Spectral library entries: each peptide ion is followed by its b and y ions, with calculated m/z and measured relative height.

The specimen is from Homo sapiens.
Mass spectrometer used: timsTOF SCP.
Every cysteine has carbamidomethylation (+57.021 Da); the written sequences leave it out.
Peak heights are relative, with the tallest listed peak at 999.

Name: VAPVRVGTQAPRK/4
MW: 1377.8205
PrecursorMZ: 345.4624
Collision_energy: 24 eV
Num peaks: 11
400.27 457 y3
471.30 618 y4
490.29 343 b10(2+)
506.80 82 y9(2+)
538.81 215 b11(2+)
556.34 705 y10(2+)
599.36 319 y5
604.86 999 y11(2+)
640.38 212 y12(2+)
757.43 185 y7
856.50 131 y8

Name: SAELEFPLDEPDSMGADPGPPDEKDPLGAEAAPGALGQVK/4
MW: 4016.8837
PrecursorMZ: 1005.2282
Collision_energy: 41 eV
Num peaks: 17
385.23 999 y8(2+)
530.25 424 b5
615.38 424 y6
672.40 683 y7
677.31 752 b6
769.46 424 y8
774.37 398 b7
840.49 582 y9
875.97 569 y18(2+)
887.45 449 b8
911.53 335 y10
982.01 455 y20(2+)
1002.48 993 b9
1030.54 594 y21(2+)
1059.05 588 y22(2+)
1107.57 797 y23(2+)
1131.52 436 b10

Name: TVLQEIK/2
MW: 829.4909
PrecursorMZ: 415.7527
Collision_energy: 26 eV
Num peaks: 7
201.12 522 b2
260.20 448 y2
389.24 639 y3
517.30 435 y4
571.31 344 b5
630.38 999 y5
729.45 274 y6

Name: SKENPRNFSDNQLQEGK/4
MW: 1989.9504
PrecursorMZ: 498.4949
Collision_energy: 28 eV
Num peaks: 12
230.11 636 b4(2+)
231.12 735 y4(2+)
333.18 359 y3
345.18 554 b3
356.69 506 b6(2+)
413.71 368 b7(2+)
459.22 376 b4
461.24 389 y4
487.25 999 b8(2+)
574.32 973 y5
588.28 459 b10(2+)
645.30 398 b11(2+)

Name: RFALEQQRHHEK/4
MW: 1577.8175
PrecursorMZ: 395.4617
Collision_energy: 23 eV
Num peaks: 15
276.16 248 y2
304.18 633 b2
375.21 839 b3
413.21 390 y3
417.72 692 y6(2+)
481.75 591 y7(2+)
488.30 426 b4
515.28 420 b8(2+)
546.27 609 y8(2+)
550.27 597 y4
602.81 999 y9(2+)
617.34 686 b5
638.33 455 y10(2+)
834.43 148 y6
1029.56 703 b8

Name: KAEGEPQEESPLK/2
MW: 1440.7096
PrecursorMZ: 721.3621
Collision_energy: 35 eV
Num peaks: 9
329.18 430 b3
357.25 593 y3
386.20 674 b4
444.28 999 y4
515.25 528 b5
573.32 966 y5
740.36 284 b7
927.48 414 y8
998.44 585 b9

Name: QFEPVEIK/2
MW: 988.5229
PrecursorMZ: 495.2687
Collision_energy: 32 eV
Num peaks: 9
260.20 142 y2
276.13 897 b2
389.24 621 y3
405.18 417 b3
488.31 102 y4
585.36 598 y5
601.30 716 b5
714.40 999 y6
861.47 684 y7

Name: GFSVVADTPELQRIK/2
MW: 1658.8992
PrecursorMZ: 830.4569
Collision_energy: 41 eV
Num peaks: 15
260.20 284 y2
292.13 653 b3
391.20 999 b4
416.30 484 y3
490.27 607 b5
544.36 615 y4
561.30 353 b6
657.44 69 y5
676.33 561 b7
777.38 553 b8
883.54 169 y7
984.58 446 y8
1099.61 246 y9
1170.65 476 y10
1269.72 507 y11

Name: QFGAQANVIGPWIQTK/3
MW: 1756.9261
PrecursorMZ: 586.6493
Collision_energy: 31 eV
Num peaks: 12
333.16 877 b3
376.22 661 y3
386.72 999 y6(2+)
404.19 762 b4
471.77 604 y8(2+)
489.30 884 y4
532.25 532 b5
717.33 316 b7
772.44 302 y6
816.40 826 b8
829.46 410 y7
942.54 374 y8

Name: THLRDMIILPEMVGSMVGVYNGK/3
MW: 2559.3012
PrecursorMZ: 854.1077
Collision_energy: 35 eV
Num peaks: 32
318.18 527 y3
319.17 191 y6(2+)
434.22 355 y8(2+)
434.23 429 b7(2+)
481.24 999 y4
490.77 800 b8(2+)
547.31 464 b9(2+)
580.31 304 y5
595.84 367 b10(2+)
621.30 425 y12(2+)
623.33 289 b5
637.33 578 y6
660.36 620 b11(2+)
725.88 699 b12(2+)
734.35 659 y14(2+)
736.40 406 y7
754.37 265 b6
775.42 441 b13(2+)
790.89 460 y15(2+)
803.93 371 b14(2+)
847.44 453 y16(2+)
847.44 382 b15(2+)
867.44 203 y8
867.45 429 b7
954.47 195 y9
962.50 347 b17(2+)
980.53 363 b8
1011.49 258 y10
1040.54 336 b19(2+)
1093.62 222 b9
1110.56 273 y11
1467.70 180 y14

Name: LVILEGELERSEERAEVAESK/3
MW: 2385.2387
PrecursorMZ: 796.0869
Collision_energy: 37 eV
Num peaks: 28
213.16 530 b2
234.14 586 y2
326.24 598 b3
363.19 512 y3
434.22 376 y4
439.33 197 b4
445.24 857 y8(2+)
509.76 542 y9(2+)
568.37 611 b5
695.85 567 y12(2+)
733.37 395 y7
754.43 327 b7
816.91 493 y14(2+)
827.44 574 b14(2+)
862.96 839 b15(2+)
867.52 265 b8
889.47 278 y8
909.95 506 y16(2+)
927.48 382 b16(2+)
974.47 660 y17(2+)
977.02 296 b17(2+)
996.56 444 b9
1012.54 345 b18(2+)
1031.01 999 y18(2+)
1077.06 808 b19(2+)
1087.55 931 y19(2+)
1120.57 395 b20(2+)
1137.08 740 y20(2+)